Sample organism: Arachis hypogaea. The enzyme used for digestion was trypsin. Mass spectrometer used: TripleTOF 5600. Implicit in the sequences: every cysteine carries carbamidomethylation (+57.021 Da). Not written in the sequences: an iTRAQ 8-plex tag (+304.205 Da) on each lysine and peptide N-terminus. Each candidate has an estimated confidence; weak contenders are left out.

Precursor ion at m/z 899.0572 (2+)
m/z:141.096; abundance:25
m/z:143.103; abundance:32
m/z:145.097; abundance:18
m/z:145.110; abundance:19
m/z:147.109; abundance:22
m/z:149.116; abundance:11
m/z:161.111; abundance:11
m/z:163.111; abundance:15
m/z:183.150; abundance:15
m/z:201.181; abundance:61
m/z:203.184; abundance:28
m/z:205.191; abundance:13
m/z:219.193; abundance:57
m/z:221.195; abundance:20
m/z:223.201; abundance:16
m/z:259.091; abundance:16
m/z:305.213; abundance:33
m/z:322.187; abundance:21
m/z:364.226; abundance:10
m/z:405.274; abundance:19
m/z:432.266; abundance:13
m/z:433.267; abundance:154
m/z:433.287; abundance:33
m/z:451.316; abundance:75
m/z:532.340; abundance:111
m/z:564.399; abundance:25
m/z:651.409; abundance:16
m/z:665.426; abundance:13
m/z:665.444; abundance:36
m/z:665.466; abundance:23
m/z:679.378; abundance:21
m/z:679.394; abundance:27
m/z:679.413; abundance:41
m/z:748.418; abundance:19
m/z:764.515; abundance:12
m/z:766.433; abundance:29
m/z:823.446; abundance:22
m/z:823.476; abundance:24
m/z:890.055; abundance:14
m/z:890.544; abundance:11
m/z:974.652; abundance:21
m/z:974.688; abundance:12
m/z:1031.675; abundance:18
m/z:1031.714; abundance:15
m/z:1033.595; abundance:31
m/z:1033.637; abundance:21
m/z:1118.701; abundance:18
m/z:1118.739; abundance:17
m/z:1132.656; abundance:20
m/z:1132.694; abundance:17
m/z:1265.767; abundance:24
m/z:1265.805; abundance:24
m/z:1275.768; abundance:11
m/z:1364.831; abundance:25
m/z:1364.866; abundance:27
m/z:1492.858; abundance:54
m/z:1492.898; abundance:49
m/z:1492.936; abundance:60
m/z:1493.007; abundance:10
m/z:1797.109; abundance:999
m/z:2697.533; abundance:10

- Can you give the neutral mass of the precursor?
  The value is 1796.100 Da, the product of (m/z − 1.00728) and 2.

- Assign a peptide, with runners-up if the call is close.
  QVFSGPIVTLK [0.99]

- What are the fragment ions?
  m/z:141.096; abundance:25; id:?
m/z:143.103; abundance:32; id:?
m/z:145.097; abundance:18; id:?
m/z:145.110; abundance:19; id:?
m/z:147.109; abundance:22; id:?
m/z:149.116; abundance:11; id:?
m/z:161.111; abundance:11; id:?
m/z:163.111; abundance:15; id:?
m/z:183.150; abundance:15; id:?
m/z:201.181; abundance:61; id:?
m/z:203.184; abundance:28; id:?
m/z:205.191; abundance:13; id:?
m/z:219.193; abundance:57; id:?
m/z:221.195; abundance:20; id:?
m/z:223.201; abundance:16; id:?
m/z:259.091; abundance:16; id:?
m/z:305.213; abundance:33; id:whole tag
m/z:322.187; abundance:21; id:?
m/z:364.226; abundance:10; id:?
m/z:405.274; abundance:19; id:a(1)
m/z:432.266; abundance:13; id:?
m/z:433.267; abundance:154; id:b(1)
m/z:433.287; abundance:33; id:?
m/z:451.316; abundance:75; id:y(1)
m/z:532.340; abundance:111; id:b(2)
m/z:564.399; abundance:25; id:y(2)
m/z:651.409; abundance:16; id:a(3)
m/z:665.426; abundance:13; id:?
m/z:665.444; abundance:36; id:y(3)
m/z:665.466; abundance:23; id:?
m/z:679.378; abundance:21; id:?
m/z:679.394; abundance:27; id:?
m/z:679.413; abundance:41; id:b(3)
m/z:748.418; abundance:19; id:b(4)-H2O
m/z:764.515; abundance:12; id:y(4)
m/z:766.433; abundance:29; id:b(4)
m/z:823.446; abundance:22; id:?
m/z:823.476; abundance:24; id:b(5)
m/z:890.055; abundance:14; id:precursor-H2O^2+
m/z:890.544; abundance:11; id:precursor-NH3^2+
m/z:974.652; abundance:21; id:y(6)
m/z:974.688; abundance:12; id:?
m/z:1031.675; abundance:18; id:y(7)
m/z:1031.714; abundance:15; id:?
m/z:1033.595; abundance:31; id:b(7)
m/z:1033.637; abundance:21; id:?
m/z:1118.701; abundance:18; id:y(8)
m/z:1118.739; abundance:17; id:?
m/z:1132.656; abundance:20; id:b(8)
m/z:1132.694; abundance:17; id:?
m/z:1265.767; abundance:24; id:y(9)
m/z:1265.805; abundance:24; id:?
m/z:1275.768; abundance:11; id:?
m/z:1364.831; abundance:25; id:y(10)
m/z:1364.866; abundance:27; id:?
m/z:1492.858; abundance:54; id:?
m/z:1492.898; abundance:49; id:?
m/z:1492.936; abundance:60; id:?
m/z:1493.007; abundance:10; id:?
m/z:1797.109; abundance:999; id:precursor
m/z:2697.533; abundance:10; id:?

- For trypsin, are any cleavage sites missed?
  No missed sites.